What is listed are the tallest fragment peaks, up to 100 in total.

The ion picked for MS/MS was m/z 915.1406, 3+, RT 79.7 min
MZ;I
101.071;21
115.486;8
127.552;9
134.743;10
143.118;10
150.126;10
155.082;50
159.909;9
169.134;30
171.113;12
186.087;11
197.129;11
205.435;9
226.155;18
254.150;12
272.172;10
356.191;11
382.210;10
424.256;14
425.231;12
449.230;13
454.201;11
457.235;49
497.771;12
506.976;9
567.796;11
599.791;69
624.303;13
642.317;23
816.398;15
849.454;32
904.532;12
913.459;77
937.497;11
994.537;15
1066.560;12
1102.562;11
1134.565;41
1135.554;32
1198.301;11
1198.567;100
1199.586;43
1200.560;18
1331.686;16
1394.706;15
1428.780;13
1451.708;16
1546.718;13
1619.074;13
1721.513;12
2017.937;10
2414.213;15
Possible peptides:
- AVQGGGATPVVGAVQGPVPGMPPM(+15.99)TQAPR (good)
Mods: oxidation on M24 | Formula: C118H195N35O36S2 | Theoretical neutral mass: 2742.3945 Da | Mass error: +2.0 ppm | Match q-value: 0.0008 | Species: Homo sapiens | Stretches of unproven order: A1-V2, Q3-G4, G5-T8, P9-V11, A13-Q15, P17-V18, P19-M21, P23-A27, P28-R29
Fragment matches:
- 101.071: Imm-Q
- 143.118: a2+
- 155.082: int GP
- 169.134: int PV-CO
- 171.113: b2+
- 186.087: int QG
- 197.129: int PV
- 254.150: int GPV
- 272.172: y2+
- 356.191: b4+
- 382.210: int VQGP
- 424.256: int PVVGA
- 425.231: y8-CH4SO++
- 457.235: y8++
- 599.791: y11++
- 624.303: b8-H2O+
- 642.317: b8+
- 816.398: y7+
- 849.454: y8-CH4SO+
- 913.459: y8+
- 937.497: b11+
- 994.537: b12+
- 1134.565: y11-CH4SO+
- 1198.567: y11+
- 1331.686: b16-H2O+
- 1394.706: y13+
- 1428.780: b17-H2O+
- 1451.708: y14+

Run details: Species of origin: Homo sapiens. The sample: strain: SNU-1; material: cells; health: stomach cancer; fraction: fraction 7. The proteins underwent trypsin digestion. Instrument and fragmentation method: Q Exactive, HCD.